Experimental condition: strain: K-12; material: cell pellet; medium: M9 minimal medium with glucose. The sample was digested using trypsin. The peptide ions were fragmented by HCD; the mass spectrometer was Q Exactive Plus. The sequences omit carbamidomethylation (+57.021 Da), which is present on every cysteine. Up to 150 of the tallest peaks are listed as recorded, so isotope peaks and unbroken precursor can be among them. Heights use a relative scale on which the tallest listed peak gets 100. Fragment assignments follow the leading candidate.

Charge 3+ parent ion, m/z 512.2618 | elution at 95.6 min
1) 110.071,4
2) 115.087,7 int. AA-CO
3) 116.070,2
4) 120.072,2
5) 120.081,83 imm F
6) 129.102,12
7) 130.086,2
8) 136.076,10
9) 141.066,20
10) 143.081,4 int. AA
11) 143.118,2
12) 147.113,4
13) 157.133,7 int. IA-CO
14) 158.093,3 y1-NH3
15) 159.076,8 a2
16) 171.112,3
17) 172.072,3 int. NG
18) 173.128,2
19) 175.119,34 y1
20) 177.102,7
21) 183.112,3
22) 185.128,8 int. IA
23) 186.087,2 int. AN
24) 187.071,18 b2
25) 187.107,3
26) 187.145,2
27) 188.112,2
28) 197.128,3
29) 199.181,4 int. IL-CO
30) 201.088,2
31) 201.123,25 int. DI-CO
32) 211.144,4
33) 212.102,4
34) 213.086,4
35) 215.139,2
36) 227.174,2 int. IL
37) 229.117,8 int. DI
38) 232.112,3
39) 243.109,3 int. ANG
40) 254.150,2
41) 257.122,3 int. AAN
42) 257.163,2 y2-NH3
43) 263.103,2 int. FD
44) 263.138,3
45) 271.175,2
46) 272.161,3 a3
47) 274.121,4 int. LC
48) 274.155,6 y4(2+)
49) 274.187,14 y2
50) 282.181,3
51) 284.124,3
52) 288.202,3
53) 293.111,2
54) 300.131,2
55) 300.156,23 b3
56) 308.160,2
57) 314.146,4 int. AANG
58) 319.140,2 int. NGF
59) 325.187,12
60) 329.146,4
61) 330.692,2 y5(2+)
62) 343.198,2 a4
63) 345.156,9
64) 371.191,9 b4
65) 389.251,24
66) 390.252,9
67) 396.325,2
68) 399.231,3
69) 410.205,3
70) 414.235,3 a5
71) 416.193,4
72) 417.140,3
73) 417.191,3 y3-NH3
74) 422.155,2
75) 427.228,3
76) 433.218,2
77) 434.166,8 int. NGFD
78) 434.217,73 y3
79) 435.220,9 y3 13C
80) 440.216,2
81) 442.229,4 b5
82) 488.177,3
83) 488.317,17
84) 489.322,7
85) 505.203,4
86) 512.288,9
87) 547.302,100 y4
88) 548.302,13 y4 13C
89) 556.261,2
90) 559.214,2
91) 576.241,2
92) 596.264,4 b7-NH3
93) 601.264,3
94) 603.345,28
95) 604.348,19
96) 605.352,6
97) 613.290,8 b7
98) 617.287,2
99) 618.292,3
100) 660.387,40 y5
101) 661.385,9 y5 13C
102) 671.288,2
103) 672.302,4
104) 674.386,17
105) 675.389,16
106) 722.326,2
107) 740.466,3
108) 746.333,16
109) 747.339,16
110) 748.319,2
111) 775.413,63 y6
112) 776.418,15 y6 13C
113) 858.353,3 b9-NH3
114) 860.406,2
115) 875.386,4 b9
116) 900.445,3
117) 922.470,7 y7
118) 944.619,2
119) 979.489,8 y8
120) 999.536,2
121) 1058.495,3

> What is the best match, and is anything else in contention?
ADIAANGFDILCVR, probability 99%